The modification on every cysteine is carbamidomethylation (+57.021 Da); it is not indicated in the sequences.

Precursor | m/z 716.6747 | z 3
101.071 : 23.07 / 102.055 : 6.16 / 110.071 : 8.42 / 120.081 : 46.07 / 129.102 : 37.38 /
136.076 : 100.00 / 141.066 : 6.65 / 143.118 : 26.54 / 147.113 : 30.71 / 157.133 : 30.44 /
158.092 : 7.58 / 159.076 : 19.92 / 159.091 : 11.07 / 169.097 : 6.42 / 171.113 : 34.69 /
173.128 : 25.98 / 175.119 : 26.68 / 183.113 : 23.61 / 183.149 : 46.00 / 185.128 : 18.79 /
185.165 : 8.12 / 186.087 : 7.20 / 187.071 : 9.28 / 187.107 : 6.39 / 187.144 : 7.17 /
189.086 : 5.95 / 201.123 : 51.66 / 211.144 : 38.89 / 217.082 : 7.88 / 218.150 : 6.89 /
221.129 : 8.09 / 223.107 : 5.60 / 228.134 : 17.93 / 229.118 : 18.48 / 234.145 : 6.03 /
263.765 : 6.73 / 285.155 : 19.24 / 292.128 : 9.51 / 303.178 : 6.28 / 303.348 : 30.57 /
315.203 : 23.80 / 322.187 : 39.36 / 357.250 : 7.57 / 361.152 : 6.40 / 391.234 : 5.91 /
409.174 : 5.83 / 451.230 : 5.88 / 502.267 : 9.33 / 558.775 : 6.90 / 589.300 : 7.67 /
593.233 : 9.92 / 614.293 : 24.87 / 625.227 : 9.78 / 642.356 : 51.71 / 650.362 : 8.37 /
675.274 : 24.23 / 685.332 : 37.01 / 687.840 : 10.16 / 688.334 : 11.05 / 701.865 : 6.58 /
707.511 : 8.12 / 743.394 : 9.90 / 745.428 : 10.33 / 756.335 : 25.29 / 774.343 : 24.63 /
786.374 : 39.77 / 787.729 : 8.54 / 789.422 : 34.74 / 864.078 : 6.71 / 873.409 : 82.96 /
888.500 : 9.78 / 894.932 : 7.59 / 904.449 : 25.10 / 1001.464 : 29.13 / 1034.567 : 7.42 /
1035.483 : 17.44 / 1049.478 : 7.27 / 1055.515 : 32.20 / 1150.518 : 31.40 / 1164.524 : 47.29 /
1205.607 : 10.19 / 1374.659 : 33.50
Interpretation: DAQGTMAVPIYQSTAYEFR
Certainty: firm, 99%
PTMs: none
Calculated mass: 2146.9994 Da
Explained intensity: 42%
Bond coverage: 12 of 18
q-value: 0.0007
Measured neutral mass: 2147.002 Da
Order not fixed by the main ion series: D1-A2, Q3-A7, P9-I10
Matched peaks: 101.071 [imm Q], 102.055 [imm E], 120.081 [imm F], 136.076 [imm Y], 158.092 [y1-17], 159.076 [a2], 175.119 [y1], 187.071 [b2], 322.187 [y2], 361.152 [internal GTMA], 451.230 [y3], 502.267 [internal PIYQ], 589.300 [internal PIYQS], 614.293 [y4], 675.274 [b7], 685.332 [y5], 687.840 [y11(2+)], 756.335 [b8-18], 774.343 [b8], 786.374 [y6], 873.409 [y7], 1001.464 [y8], 1164.524 [y9], 1374.659 [y11]

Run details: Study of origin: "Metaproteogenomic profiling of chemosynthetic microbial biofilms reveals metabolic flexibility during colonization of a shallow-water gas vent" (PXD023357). Metaproteogenomic study of filamentous chemosynthetic microbial biofilms at a shallow-water CO2/H2S gas vent, comparing a young biofilm (grown 4 days on glass slides) with an established filament community on rocks. One sample of each stage was analysed by label-free metaproteomics, with metagenomes used for protein identification. Experimental condition: organism: microbial mat metagenome (Epsilon- and Gammaproteobacteria); material: filamentous microbial biofilm; setting: shallow-water marine gas vent, about 3 m depth; extract: total protein, Laemmli buffer and urea, in-gel trypsin digest; method: label-free nanoLC-MS/MS, C18, Q Exactive HF, data-dependent acquisition. Enzyme used for proteolysis: trypsin.